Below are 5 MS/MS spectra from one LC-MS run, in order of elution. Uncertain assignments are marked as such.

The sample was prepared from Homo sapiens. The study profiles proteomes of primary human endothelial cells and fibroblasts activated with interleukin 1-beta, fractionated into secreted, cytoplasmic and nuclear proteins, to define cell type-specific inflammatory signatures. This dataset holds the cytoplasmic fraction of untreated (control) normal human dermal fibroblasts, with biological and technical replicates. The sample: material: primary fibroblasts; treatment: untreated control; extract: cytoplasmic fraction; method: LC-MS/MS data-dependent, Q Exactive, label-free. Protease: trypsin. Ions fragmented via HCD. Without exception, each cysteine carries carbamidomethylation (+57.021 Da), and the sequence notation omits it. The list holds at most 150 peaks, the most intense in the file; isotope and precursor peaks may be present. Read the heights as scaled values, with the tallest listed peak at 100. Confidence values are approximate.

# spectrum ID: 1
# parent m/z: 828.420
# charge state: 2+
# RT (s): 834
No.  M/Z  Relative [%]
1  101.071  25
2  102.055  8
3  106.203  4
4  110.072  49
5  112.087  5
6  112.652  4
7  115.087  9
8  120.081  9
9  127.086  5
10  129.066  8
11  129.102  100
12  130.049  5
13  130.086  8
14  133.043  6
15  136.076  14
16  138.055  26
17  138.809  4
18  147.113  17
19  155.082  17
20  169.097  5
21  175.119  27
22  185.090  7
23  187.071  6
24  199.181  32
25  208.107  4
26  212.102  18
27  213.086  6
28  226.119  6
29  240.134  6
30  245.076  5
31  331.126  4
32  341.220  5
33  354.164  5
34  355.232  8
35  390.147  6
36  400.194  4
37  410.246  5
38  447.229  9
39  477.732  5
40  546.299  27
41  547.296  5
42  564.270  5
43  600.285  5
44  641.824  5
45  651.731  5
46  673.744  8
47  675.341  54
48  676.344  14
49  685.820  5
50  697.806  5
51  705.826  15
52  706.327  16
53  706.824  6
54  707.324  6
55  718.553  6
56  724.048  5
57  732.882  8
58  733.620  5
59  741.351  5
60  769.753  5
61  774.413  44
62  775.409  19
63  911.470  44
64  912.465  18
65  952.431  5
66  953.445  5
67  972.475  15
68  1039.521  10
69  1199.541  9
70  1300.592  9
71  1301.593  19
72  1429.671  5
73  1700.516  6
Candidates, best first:
1) LIQTCQHVEVNASR at M+1 [high, 90%]
Bond coverage: 9 of 13
Peaks accounted for: imm Q = 101.071; imm E = 102.055; imm H = 110.072; imm R-17 = 112.087; imm C(cam) = 133.043; y(1) = 175.119; a(2) = 199.181; b(3) = 355.232; y(4) = 447.229; y(5) = 546.299; y(10)^2 = 600.285; y(6) = 675.341; y(6)+i = 676.344; y(12)-18^2 = 705.826; y(12)-17^2 = 706.327; y(12)-17^2+i = 706.824; y(12)-17^2+2i = 707.324; y(7) = 774.413; y(8) = 911.470; y(9) = 1039.521; y(10) = 1199.541; y(11) = 1300.592; y(11)+i = 1301.593

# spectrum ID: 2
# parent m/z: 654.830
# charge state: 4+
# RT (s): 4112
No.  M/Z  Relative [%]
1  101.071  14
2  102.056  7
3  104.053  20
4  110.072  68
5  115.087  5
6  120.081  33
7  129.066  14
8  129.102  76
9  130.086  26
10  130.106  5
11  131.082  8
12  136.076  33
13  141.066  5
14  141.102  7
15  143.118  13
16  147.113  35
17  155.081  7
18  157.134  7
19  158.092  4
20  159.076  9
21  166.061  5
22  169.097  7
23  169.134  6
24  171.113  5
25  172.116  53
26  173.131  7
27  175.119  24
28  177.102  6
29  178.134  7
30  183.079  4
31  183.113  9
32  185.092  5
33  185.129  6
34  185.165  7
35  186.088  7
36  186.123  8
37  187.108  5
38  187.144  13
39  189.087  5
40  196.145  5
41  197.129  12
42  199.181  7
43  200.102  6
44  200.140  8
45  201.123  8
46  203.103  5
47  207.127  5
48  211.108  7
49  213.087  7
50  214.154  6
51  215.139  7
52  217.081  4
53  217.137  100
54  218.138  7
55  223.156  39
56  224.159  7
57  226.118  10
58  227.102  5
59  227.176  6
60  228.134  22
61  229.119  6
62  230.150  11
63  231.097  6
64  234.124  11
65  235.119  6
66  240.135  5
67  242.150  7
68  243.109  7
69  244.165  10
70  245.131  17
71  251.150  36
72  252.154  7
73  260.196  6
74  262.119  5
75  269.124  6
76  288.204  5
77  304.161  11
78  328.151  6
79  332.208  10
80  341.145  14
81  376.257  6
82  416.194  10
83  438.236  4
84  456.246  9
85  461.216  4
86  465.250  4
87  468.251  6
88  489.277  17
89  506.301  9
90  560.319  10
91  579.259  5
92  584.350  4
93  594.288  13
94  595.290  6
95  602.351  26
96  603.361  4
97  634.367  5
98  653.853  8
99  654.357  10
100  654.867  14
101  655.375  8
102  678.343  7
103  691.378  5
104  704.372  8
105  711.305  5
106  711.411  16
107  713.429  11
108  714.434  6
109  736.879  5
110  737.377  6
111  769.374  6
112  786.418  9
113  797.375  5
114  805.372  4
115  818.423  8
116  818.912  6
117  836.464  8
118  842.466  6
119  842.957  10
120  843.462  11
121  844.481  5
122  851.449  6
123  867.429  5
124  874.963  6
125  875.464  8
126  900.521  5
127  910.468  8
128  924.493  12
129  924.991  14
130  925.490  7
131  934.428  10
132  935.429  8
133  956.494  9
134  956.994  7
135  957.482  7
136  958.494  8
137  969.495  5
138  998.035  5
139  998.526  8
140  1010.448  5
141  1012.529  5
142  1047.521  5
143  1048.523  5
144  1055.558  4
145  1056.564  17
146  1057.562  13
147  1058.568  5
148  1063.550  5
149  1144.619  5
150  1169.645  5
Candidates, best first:
1) MIAGANFYIVGRDPAGM[+15.9949]PHPETKK [high, 90%]
Bond coverage: 8 of 23
Peaks accounted for: imm E = 102.056; imm M = 104.053; imm H = 110.072; imm F = 120.081; y(1)-18 = 129.102; y(1)-17 = 130.086; y(1)-18+i = 130.106; imm Y = 136.076; y(1) = 147.113; int AGA = 200.102; a(2) = 217.137; a(2)+i = 218.138; int PAG = 226.118; int IAG = 242.150; int GAN = 243.109; b(2) = 245.131; int PET = 328.151; int DPAG = 341.145; y(3) = 376.257; int PETK = 456.246; int PHPE = 461.216; y(5)-18 = 584.350; y(5) = 602.351; y(15)-64^2 = 786.418; y(15)^2 = 818.423; y(7) = 836.464; y(16)-64^2 = 842.957; y(16)-64^2+i = 843.462; y(16)^2 = 874.963; y(16)^2+i = 875.464; y(17)-64^2 = 924.493; y(17)-64^2+i = 924.991; y(17)-64^2+2i = 925.490; y(17)^2 = 956.494; y(17)^2+i = 956.994; b(20)-18^2 = 1047.521; y(11)-64 = 1144.619

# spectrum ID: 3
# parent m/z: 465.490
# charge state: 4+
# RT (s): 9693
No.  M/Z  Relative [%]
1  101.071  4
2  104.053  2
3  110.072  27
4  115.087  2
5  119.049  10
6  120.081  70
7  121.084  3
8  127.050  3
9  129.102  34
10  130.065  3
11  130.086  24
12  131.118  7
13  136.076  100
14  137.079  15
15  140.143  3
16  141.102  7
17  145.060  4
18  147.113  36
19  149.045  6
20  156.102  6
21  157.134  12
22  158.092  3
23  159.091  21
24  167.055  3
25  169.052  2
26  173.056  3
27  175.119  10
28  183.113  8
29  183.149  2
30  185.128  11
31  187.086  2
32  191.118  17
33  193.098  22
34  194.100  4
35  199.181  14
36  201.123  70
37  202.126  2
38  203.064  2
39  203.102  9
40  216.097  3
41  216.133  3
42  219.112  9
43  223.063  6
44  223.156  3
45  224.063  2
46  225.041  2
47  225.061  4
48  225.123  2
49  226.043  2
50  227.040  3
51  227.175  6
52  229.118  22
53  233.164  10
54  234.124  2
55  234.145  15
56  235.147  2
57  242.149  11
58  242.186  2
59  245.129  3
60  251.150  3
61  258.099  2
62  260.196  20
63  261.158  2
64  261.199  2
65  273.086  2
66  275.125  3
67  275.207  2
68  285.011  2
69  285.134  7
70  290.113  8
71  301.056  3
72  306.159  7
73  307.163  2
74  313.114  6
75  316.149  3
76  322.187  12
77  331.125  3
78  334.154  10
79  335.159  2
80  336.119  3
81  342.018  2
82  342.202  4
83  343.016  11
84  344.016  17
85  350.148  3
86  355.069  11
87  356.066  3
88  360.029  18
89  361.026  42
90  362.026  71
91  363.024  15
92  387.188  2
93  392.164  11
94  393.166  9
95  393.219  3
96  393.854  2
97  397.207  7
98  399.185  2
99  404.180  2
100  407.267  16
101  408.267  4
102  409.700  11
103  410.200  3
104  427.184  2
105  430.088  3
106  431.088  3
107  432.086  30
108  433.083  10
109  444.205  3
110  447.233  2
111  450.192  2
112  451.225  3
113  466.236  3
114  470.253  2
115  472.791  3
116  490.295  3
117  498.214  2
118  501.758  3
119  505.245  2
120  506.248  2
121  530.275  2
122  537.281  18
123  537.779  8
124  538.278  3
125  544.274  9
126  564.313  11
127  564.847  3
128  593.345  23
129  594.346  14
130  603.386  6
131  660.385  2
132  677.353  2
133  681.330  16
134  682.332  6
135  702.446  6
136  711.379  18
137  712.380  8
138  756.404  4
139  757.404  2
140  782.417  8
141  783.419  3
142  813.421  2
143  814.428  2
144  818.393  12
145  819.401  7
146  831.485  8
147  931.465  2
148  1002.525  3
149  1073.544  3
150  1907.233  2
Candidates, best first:
1) DLIQ[+0.9840]SDIAALHHFYSK [high, 85%]
2) DLIQSDIAALHHFYSK at M+1 [very low, 10%]
Bond coverage: 11 of 15
Peaks accounted for (best match): imm H = 110.072; imm F = 120.081; imm F+i = 121.084; y(1)-18 = 129.102; y(1)-17 = 130.086; imm Y = 136.076; imm Y+i = 137.079; y(1) = 147.113; a(2) = 201.123; a(2)+i = 202.126; y(2)-18 = 216.133; b(2) = 229.118; y(2) = 234.145; y(2)+i = 235.147; int SDI = 316.149; int ALH = 322.187; b(3) = 342.202; int SDIA = 387.188; y(3) = 397.207; y(6)^2 = 409.700; y(6)^2+i = 410.200; y(8)^2 = 501.758; y(9)^2 = 537.281; y(9)^2+i = 537.779; y(9)^2+2i = 538.278; y(4) = 544.274; y(5) = 681.330; y(5)+i = 682.332; y(6) = 818.393; y(6)+i = 819.401; y(7) = 931.465; y(8) = 1002.525; y(9) = 1073.544

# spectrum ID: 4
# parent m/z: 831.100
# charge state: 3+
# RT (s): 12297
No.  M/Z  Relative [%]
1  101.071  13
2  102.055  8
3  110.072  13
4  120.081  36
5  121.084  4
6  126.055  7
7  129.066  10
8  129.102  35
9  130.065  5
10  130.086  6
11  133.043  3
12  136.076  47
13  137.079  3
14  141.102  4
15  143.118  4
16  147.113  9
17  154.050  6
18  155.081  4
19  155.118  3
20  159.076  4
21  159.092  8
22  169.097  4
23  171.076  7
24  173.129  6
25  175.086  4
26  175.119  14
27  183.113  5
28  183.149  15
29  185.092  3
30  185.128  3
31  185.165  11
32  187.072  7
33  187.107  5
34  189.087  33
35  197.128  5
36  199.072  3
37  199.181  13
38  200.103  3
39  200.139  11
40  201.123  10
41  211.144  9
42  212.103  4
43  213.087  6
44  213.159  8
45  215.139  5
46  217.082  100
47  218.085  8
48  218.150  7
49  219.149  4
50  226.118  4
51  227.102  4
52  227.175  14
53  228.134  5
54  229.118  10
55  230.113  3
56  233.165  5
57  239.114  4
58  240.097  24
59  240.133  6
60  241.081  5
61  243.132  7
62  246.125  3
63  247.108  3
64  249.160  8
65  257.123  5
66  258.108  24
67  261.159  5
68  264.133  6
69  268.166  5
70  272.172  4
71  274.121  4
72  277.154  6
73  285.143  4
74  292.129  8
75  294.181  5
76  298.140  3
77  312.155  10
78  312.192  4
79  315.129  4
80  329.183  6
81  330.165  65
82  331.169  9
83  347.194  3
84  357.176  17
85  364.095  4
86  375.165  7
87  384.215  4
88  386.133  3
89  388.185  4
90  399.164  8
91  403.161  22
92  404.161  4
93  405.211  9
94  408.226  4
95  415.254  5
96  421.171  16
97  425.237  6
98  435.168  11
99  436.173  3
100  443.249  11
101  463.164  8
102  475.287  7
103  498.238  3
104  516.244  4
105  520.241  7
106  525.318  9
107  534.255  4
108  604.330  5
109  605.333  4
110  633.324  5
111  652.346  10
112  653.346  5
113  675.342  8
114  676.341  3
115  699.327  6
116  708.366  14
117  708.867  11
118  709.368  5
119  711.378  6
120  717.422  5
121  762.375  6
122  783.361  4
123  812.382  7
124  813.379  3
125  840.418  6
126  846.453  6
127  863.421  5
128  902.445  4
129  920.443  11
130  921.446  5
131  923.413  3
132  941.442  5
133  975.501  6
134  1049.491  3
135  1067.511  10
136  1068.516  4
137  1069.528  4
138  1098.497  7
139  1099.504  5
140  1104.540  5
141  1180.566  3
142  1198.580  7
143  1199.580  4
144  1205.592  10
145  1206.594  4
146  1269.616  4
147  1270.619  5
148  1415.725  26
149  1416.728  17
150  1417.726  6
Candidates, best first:
1) SELLVEQYLPLTEEELEKEAK at M+1 [high, 90%]
Bond coverage: 13 of 20
Peaks accounted for: imm Q = 101.071; imm E = 102.055; y(1)-18 = 129.102; y(1)-17 = 130.086; imm Y = 136.076; imm Y+i = 137.079; y(1) = 147.113; a(2) = 189.087; b(2)-18 = 199.072; y(2)-18 = 200.139; y(2)-17 = 201.123; b(2) = 217.082; b(2)+i = 218.085; y(2) = 218.150; int PLT-18 = 294.181; b(3)-18 = 312.155; int PLT = 312.192; y(3)-18 = 329.183; b(3) = 330.165; b(3)+i = 331.169; y(3) = 347.194; int VEQ = 357.176; int EQY-18 = 403.161; int EQY-18+i = 404.161; int QYL = 405.211; a(4) = 415.254; int EQY = 421.171; b(4)-18 = 425.237; b(4) = 443.249; y(4) = 475.287; int VEQY = 520.241; int EQYL = 534.255; y(5) = 604.330; y(5)+i = 605.333; y(12)^2 = 708.366; y(12)^2+i = 708.867; y(12)^2+2i = 709.368; y(7) = 846.453; y(8) = 975.501; y(9) = 1104.540; y(10) = 1205.592; y(10)+i = 1206.594; y(12) = 1415.725; y(12)+i = 1416.728; y(12)+2i = 1417.726

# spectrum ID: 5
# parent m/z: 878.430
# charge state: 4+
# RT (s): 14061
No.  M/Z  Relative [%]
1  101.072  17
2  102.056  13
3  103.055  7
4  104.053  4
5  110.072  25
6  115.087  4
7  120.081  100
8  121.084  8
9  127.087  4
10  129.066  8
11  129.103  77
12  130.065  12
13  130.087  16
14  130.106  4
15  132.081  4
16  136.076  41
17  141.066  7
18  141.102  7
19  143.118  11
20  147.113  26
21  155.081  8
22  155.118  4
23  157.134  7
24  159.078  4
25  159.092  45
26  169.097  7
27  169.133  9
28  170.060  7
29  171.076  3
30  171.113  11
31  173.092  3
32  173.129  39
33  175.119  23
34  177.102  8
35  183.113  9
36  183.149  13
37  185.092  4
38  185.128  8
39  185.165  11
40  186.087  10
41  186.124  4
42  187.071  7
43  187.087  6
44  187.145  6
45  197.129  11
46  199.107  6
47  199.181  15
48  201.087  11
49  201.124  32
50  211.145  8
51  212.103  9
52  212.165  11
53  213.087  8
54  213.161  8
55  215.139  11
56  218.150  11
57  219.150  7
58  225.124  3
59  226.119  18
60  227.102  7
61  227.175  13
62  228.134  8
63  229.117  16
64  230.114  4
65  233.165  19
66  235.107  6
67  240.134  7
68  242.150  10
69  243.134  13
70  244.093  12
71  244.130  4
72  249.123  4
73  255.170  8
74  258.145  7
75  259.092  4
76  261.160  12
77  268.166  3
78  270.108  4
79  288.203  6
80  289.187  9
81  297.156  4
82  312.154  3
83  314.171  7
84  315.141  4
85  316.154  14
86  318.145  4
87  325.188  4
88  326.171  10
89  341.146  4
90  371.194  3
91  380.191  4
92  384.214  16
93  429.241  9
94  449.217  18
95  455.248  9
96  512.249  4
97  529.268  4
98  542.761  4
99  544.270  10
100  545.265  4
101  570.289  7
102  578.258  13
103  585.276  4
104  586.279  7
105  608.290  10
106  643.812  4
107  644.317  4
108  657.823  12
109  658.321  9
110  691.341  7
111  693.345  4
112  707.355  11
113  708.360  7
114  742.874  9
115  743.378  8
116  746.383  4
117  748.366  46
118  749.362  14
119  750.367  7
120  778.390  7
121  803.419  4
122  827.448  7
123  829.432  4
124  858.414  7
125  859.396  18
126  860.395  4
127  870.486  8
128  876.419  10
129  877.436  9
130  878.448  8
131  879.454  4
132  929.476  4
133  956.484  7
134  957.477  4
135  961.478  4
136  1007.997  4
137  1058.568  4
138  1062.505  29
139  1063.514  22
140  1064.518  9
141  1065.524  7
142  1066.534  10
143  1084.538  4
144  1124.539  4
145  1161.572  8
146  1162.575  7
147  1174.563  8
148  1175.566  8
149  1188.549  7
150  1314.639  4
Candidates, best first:
1) DKDGKSPLDGAMVVAASSVQ[+0.9840]GFSTVWQGLECAAK [moderate, 75%]
2) DKDGKSPLDGAMVVAASSVQGFSTVWQGLECAAK at M+1 [very low, 20%]
Peaks accounted for (best match): imm Q = 101.072; imm E = 102.056; imm M = 104.053; imm F = 120.081; imm F+i = 121.084; int GA = 129.066; y(1)-18 = 129.103; y(1)-17 = 130.087; y(1)-18+i = 130.106; int AS-18 = 141.066; int VA-28 = 143.118; y(1) = 147.113; int AS = 159.078; imm W = 159.092; b(3)-18^2 = 171.076; int VA = 171.113; int PL-28 = 183.149; int SP = 185.092; int QG = 186.087; int GK = 186.124; int Q[+0.9840]G = 187.071; y(2)-17 = 201.124; int PL = 211.145; int AAS-18 = 212.103; int LE-28 = 215.139; y(2) = 218.150; int LE-18 = 225.124; b(2)-18 = 226.119; b(2)-17 = 227.102; int LD = 229.117; int AAS = 230.114; int FS = 235.107; int VAA = 242.150; int LE = 243.134; int DGA = 244.093; b(2) = 244.130; y(3) = 289.187; b(6)^2 = 316.154; int PLD = 326.171; b(3)-18 = 341.146; y(4) = 449.217; b(11)^2 = 542.761; b(5) = 544.270; y(5) = 578.258; b(12)^2 = 608.290; b(13)^2 = 657.823; b(13)^2+i = 658.321; y(6) = 691.341; b(14)^2 = 707.355; b(15)^2 = 742.874; b(15)^2+i = 743.378; y(7) = 748.366; y(7)+i = 749.362; y(7)+2i = 750.367; b(16)^2 = 778.390; y(8)-18 = 858.414; y(8)-17 = 859.396; y(8)-17+i = 860.395; y(8) = 876.419; b(9) = 956.484; b(21)^2 = 1007.997; y(9) = 1062.505; y(9)+i = 1063.514; y(9)+2i = 1064.518; y(9)+3i = 1065.524; b(11)-18 = 1066.534; b(11) = 1084.538; y(10) = 1161.572; y(10)+i = 1162.575; b(24)^2 = 1175.566; b(13) = 1314.639